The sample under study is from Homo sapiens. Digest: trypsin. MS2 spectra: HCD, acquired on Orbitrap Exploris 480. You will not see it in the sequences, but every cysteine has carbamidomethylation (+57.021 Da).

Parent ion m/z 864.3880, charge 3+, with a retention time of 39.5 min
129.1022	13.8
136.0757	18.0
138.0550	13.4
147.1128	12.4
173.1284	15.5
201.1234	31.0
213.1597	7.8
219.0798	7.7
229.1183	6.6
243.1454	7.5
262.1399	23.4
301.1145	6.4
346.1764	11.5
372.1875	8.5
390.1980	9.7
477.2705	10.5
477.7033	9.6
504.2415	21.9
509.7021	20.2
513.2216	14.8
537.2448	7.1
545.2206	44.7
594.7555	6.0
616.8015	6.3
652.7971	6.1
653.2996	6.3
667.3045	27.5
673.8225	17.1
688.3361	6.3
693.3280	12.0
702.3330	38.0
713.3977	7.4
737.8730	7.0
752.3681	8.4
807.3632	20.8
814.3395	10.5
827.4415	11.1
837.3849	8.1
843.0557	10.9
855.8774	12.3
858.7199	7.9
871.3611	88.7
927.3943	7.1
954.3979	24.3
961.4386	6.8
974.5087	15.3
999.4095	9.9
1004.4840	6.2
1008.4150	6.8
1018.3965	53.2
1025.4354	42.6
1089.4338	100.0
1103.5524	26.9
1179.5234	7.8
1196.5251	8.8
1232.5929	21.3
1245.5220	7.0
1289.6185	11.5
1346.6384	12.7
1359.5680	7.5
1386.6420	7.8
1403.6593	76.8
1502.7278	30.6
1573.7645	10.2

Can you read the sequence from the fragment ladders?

The precursor has m/z 864.3880 and charge 3+, which gives a neutral mass of 2590.142 Da.

The y ladder begins at 19.018 (water plus a proton) and is read from the C-terminus:
y1 147.1128: +128.0950 = K
y2 262.1399: +115.0271 = D
y3 390.1980: +128.0581 = Q
y4 504.2415: +114.0435 = N
y5 667.3045: +163.0630 = Y
y6 814.3395: +147.0350 = M(+15.99)
y7 871.3611: +57.0216 = G
y8 1018.3965: +147.0354 = M(+15.99)
y9 1089.4338: +71.0373 = A
y? 1245.5220: +156.0882 = a gap, perhaps R, or G + V
y? 1359.5680: +114.0460 = possibly N, or G + G
Difference between MH+ and the last y ion: 1231.58 = a gap (residues unknown)

b ladder, read from the N-terminal end, beginning with a proton (1.007):
b2 201.1234: +200.1161 = a gap, perhaps L/I + S, or T + V
b4 477.2705: +276.1471 = a gap, perhaps L/I + Y
b6 713.3977: +236.1272 = a gap, perhaps H + V
b7 827.4415: +114.0438 = N
b8 974.5087: +147.0672 = F
b9 1103.5524: +129.0437 = E
b10 1232.5929: +129.0405 = E
b11 1289.6185: +57.0256 = G
b12 1346.6384: +57.0199 = G
b13 1403.6593: +57.0209 = G
b14 1502.7278: +99.0685 = V
b15 1573.7645: +71.0367 = A

Partial sequence: [200.1161][276.1471][236.1272]NFEEGGGVAM[Oxidation]GM[Oxidation]YNQDK.

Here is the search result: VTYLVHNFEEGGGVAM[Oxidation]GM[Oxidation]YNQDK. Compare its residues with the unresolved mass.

The gap of 200.1161 is VT, calculated 200.116.
The gap of 276.1471 is YL, calculated 276.147.
The gap of 236.1272 is VH, calculated 236.127.
Peptide mass: 2590.147 Da (calculated).

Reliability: 0.99
Assigned peaks: 1089.4338 y9 | 871.3611 y7 | 1403.6593 b13 | 1018.3965 y8 | 545.2206 y9++ | 1025.4354 y9-CH4SO | 702.3330 b13++ | 201.1234 b2 | 1502.7278 b14 | 667.3045 y5 | 1103.5524 b9 | 954.3979 y8-CH4SO | 262.1399 y2 | 504.2415 y4 | 1232.5929 b10 | 807.3632 y7-CH4SO | 509.7021 y8++ | 136.0757 Imm-Y | 673.8225 b12++ | 173.1284 a2 | 974.5087 b8 | 513.2216 y9-CH4SO++ | 129.1022 y1-H2O | 1346.6384 b12 | 147.1128 y1 | 693.3280 b13-H2O++ | 346.1764 b3-H2O | 1289.6185 b11 | 827.4415 b7 | 843.0557 precursor-CH4SO+++ | 477.2705 b4 | 814.3395 y6 | 1573.7645 b15 | 999.4095 y18-H2O++ | 390.1980 y3 | 477.7033 y8-CH4SO++ | 372.1875 y3-H2O | 858.7199 precursor-NH3+++ | 1386.6420 b13-NH3 | 213.1597 internal LV | 219.0798 internal AM[Oxidation] | 1359.5680 y13 | 713.3977 b6 | 1245.5220 y11 | 1008.4150 y18++ | 301.1145 internal EGGG | 616.8015 b10++ | 594.7555 y10++